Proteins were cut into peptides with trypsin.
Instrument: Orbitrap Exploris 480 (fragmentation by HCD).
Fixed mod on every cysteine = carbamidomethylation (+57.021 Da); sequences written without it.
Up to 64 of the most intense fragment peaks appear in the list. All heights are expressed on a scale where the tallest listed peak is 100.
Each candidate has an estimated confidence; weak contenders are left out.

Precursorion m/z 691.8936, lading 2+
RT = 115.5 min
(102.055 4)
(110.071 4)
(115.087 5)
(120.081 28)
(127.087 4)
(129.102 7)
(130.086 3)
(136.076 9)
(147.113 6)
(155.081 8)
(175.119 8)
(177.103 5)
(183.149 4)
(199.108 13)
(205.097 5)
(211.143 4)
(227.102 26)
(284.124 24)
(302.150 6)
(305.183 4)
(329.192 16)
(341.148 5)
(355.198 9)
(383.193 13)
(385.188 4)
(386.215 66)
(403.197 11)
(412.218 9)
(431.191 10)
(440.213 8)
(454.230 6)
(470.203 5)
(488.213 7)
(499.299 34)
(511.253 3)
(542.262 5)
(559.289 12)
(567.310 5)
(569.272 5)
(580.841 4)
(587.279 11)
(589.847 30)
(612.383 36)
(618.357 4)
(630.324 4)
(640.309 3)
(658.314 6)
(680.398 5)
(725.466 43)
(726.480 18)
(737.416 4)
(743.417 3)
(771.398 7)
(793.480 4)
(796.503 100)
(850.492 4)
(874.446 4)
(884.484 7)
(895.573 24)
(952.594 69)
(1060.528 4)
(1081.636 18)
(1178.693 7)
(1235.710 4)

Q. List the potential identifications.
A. FGPEGVALLLGPGR
Conf.: very strong, 99%

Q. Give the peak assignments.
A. imm(E) (102.055); imm(F) (120.081); int. GP-CO (127.087); int. GP (155.081); y1+ (175.119); a2+ (177.103); int. PE-CO (199.108); b2+ (205.097); int. PE (227.102); int. GPE (284.124); b3+ (302.150); y3+ (329.192); int. PEGV (383.193); y4+ (386.215); a4+ (403.197); b4+ (431.191); int. PEGVA (454.230); b5-H2O+ (470.203); b5+ (488.213); y5+ (499.299); a6+ (559.289); int. PEGVAL (567.310); b6-H2O+ (569.272); y12-H2O++ (580.841); b6+ (587.279); y12++ (589.847); y6+ (612.383); y13++ (618.357); a7+ (630.324); b7-H2O+ (640.309); b7+ (658.314); y7+ (725.466); b8+ (771.398); y8+ (796.503); b9+ (884.484); y9+ (895.573); y10+ (952.594); y11+ (1081.636); y12+ (1178.693); y13+ (1235.710)